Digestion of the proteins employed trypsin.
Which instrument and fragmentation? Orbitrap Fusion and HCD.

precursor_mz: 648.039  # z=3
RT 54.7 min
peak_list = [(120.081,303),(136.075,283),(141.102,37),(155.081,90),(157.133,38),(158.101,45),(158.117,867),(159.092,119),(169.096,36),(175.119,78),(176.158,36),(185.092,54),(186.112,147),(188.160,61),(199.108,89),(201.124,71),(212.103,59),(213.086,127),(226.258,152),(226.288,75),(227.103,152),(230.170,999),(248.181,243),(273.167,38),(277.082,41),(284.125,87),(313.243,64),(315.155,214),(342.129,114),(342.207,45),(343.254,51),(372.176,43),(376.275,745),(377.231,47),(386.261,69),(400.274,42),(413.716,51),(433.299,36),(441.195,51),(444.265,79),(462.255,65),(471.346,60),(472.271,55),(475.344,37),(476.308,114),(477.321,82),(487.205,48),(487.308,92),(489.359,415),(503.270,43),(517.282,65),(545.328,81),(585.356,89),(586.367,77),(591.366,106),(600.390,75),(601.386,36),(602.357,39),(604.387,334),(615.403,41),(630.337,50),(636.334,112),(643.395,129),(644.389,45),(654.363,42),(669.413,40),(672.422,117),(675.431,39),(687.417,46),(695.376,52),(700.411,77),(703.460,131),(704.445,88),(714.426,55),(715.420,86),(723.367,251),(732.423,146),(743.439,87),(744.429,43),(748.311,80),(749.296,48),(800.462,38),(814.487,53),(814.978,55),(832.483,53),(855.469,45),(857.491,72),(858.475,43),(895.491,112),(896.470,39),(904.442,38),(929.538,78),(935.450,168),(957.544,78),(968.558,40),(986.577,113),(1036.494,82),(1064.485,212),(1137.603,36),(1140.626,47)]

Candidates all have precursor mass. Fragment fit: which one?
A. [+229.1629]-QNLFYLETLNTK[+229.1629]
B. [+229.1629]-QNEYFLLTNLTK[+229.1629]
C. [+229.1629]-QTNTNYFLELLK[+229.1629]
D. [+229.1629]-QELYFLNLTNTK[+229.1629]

Option A: [+229.1629]-QNLFYLETLNTK[+229.1629].

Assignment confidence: 99%
Matched peaks:
- immonium F, 120.081
- immonium Y, 136.075
- whole tag, 230.170
- y(1), 376.275
- b(2), 472.271
- y(2), 477.321
- b(3), 585.356
- y(3), 591.366
- y(4)-NH3, 687.417
- y(4), 704.445
- b(4), 732.423
- b(5), 895.491
- b(7), 1137.603